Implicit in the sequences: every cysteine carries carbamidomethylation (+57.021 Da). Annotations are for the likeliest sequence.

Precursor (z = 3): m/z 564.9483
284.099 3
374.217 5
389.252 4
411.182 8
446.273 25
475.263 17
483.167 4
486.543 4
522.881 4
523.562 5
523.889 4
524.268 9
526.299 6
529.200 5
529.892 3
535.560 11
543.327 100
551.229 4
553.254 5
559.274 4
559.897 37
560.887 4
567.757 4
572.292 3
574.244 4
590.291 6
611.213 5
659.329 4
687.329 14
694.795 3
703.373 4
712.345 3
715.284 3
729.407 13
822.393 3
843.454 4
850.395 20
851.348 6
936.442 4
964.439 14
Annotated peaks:
ion	m/z
y5	543.33
y4	446.27
b6	850.40
b5	687.33
b7	964.44
y6	729.41
b4	524.27
b3	411.18
y5-NH3	526.30
parent-NH3^3	559.27
int. CHLY	574.24
y7	843.45
a7	936.44
y3	389.25
Proposed sequence: LCHLYYNWPGTIR - very high
Formula: C79H113N21O19S
Calculated mass: 1691.8242 Da
Backbone bonds with an ion: 8 of 12
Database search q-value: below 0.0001

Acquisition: Sample origin: Adineta vaga. Sample conditions: material: whole animal soluble protein extract. Proteolytic enzyme: trypsin. MS instrument: timsTOF Pro.